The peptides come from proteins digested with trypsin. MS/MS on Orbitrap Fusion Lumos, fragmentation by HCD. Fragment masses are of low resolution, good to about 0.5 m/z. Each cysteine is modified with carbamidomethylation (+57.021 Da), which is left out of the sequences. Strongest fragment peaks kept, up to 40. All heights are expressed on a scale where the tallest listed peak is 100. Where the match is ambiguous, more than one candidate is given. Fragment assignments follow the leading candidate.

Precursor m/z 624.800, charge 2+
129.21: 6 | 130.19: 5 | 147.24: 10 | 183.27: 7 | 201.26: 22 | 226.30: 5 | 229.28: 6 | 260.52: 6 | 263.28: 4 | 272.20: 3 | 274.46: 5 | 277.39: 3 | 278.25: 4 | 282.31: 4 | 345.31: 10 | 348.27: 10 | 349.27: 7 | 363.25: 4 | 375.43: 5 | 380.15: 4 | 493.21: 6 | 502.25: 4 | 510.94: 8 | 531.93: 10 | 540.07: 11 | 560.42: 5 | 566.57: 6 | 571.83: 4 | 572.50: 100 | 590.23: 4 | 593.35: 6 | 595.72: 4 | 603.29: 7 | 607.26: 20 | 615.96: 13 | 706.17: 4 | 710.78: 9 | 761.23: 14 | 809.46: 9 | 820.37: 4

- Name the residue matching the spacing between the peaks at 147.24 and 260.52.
  That is a gap of 113.28, so it matches leucine or isoleucine (L/I) (residue mass 113.08).

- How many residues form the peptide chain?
  The peptide is 10 residues long.

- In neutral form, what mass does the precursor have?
  By the relation M = (m/z − 1.00728) × 2, M is 1247.585 Da.

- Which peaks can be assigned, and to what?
  y1-H2O: 129.21
y1: 147.24
a2: 201.26
b2: 229.28
y2: 260.52
a3: 272.20
b3-H2O: 282.31
y3: 375.43
y8^2: 510.94
y9^2: 560.42
precursor-H2O^2: 615.96

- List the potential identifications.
  EVAENCK[+43.0058]DIK
Probability correct: 0.90

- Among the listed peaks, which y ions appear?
  y1, y2, y3, y8 and y9.

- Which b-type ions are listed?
  b2.

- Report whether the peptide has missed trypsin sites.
  None were missed.